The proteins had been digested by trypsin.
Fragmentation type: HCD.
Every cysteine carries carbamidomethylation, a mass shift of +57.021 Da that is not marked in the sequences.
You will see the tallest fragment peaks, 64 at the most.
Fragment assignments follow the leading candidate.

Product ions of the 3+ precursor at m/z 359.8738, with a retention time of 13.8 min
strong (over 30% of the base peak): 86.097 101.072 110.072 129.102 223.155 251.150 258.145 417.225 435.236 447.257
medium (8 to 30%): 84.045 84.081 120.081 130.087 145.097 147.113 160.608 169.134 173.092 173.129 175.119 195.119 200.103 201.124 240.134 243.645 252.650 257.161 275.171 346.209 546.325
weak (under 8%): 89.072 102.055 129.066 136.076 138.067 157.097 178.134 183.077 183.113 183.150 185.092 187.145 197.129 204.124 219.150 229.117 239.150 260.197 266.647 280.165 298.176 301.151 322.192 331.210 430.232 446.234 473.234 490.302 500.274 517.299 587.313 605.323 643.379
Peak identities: y1 +K at 147.113, y5 at 546.325, y6 +P at 643.379, y6++ at 322.192, b2 +HL at 251.150, b4 +PS at 435.236, b5++ +P at 266.647, y1-H2O at 129.102, y1-NH3 at 130.087, y4-NH3++ at 201.124, b4-H2O at 417.225, a2 at 223.155, internal PS-CO at 157.097, internal PS at 185.092, internal LPS-H2O at 280.165, internal LPS at 298.176, immonium Q-NH3 at 84.045, immonium K-NH3 at 84.081, immonium L/I at 86.097, immonium Q at 101.072, immonium H at 110.072
Best match: HLPSPQLGTK
Est. probability: 90%
Elemental formula: C48H80N14O14
Theoretical neutral mass: 1076.5978 Da
Mass error: +1.6 ppm
Intensity explained: 58%
Observed mass: 1076.600 Da